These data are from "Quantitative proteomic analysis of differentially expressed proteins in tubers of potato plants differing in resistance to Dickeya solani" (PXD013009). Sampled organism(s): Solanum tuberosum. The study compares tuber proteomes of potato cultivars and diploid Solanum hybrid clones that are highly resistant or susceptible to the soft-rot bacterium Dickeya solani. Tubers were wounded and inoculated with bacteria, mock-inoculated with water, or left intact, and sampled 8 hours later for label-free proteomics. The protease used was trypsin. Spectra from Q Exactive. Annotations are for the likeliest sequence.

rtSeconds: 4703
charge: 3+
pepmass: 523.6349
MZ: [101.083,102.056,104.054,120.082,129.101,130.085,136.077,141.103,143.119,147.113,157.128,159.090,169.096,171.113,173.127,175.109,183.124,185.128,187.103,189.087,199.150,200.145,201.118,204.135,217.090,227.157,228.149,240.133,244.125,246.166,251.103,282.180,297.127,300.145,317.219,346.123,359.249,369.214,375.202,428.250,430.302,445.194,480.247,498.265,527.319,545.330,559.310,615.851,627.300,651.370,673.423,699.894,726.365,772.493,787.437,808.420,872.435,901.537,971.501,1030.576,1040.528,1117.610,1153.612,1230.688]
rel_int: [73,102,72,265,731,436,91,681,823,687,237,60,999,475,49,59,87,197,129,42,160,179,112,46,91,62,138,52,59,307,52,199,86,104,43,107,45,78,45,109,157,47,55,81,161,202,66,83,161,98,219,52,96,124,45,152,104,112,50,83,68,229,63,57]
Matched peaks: 147.113 y1 | 430.302 y4 | 545.330 y5 | 673.423 y6 | 772.493 y7 | 901.537 y8 | 1030.576 y9 | 1117.610 y10 | 559.310 y10++ | 1230.688 y11 | 615.851 y11++ | 651.370 y12++ | 699.894 y13++ | 171.113 b2 | 129.101 y1-H2O | 130.085 y1-NH3 | 527.319 y5-H2O | 143.119 a2 | 240.133 APA internal | 282.180 PAL internal | 346.123 SEE internal | 369.214 PALS internal | 428.250 KDAL internal | 445.194 SEEV internal | 627.300 PALSEE internal | 102.056 immonium E
Peptide: VAPALSEEVKDALVK
Conf.: firm, 99%
PTMs: none; Chemical formula: C70H121N17O23; Monoisotopic mass: 1567.8821 Da; Precursor mass error: +0.5 ppm; Order not fixed by the main ion series: V1-A2, A12-V14